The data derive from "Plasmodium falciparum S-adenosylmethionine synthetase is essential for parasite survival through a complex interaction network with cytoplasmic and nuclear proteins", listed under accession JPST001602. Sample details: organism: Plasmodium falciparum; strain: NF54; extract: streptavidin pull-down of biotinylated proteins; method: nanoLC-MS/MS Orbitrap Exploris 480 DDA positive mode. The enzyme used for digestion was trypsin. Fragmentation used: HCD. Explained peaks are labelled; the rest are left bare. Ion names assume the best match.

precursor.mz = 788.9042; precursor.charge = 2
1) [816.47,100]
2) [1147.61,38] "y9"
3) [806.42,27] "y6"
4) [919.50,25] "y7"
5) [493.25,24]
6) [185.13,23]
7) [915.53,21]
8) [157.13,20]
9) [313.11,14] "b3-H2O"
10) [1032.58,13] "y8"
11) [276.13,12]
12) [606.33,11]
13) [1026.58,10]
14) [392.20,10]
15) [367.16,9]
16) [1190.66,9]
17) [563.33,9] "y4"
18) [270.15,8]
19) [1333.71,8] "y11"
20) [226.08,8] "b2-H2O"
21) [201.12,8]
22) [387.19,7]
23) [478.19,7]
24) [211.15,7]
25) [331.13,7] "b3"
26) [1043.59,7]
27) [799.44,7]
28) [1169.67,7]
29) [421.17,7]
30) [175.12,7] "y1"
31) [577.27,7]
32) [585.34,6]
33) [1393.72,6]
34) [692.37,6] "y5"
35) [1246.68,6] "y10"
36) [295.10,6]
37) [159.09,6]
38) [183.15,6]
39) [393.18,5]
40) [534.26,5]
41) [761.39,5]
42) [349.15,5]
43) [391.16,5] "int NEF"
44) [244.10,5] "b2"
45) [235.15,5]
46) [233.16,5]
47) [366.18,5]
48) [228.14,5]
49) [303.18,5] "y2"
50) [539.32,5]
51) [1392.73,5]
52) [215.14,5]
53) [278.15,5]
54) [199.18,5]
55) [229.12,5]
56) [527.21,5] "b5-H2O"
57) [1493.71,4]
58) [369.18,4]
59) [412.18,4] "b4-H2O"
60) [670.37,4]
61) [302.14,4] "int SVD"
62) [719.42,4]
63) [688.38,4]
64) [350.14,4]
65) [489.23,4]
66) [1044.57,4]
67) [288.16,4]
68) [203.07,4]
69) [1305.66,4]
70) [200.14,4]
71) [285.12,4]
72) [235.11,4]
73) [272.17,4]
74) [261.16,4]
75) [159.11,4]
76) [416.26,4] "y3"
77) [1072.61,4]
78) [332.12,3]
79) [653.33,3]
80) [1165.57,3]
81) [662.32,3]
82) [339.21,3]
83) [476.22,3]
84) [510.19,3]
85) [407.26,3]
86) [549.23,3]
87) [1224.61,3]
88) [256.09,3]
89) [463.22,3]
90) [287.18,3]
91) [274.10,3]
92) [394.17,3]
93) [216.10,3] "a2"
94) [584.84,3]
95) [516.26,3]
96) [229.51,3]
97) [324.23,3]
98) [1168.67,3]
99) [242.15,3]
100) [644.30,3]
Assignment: ENSVDLINEFIQR
Confidence: 99%
Not ruled out: n/a
Mass error: +2.9 ppm
Matched intensity: 27%
Bonds covered: 11 of 12
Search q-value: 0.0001